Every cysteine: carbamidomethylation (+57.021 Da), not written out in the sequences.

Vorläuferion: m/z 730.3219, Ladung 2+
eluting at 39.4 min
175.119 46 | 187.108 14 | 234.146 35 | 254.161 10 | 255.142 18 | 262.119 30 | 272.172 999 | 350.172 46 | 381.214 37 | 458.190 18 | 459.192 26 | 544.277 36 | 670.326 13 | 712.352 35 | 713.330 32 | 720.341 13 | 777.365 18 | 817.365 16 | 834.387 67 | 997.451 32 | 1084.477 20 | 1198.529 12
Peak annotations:
720.341 y7
777.365 y8 +G
834.387 y9 +G
997.451 y10 +Y
1084.477 y11 +S
1198.529 y12 +N
262.119 b2 +FN
817.365 y9-NH3
Peptide call: FNNSYGGGGGRPYN
ID confidence: 90%
PTMs: none | Mass error: +1.1 ppm | Intensity explained: 13% | Bond coverage: 6 of 13 | Source protein: RRM domain-containing protein (733137, A0A8R2G9Y2) | Residues: 110-123 | Taxon: Bombyx mori | Termini: one end was not made by the enzyme | Residues whose order the peaks leave open: F1-N2, G8-N14

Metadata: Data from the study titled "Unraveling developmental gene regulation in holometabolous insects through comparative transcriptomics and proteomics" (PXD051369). The origin of the sample is Bombyx mori. Conditions of this sample: material: whole animal; time: pupa, day 3 post-pupation; stage: pupa. Protease: trypsin. Instrument: Orbitrap Exploris 480; fragmentation: HCD.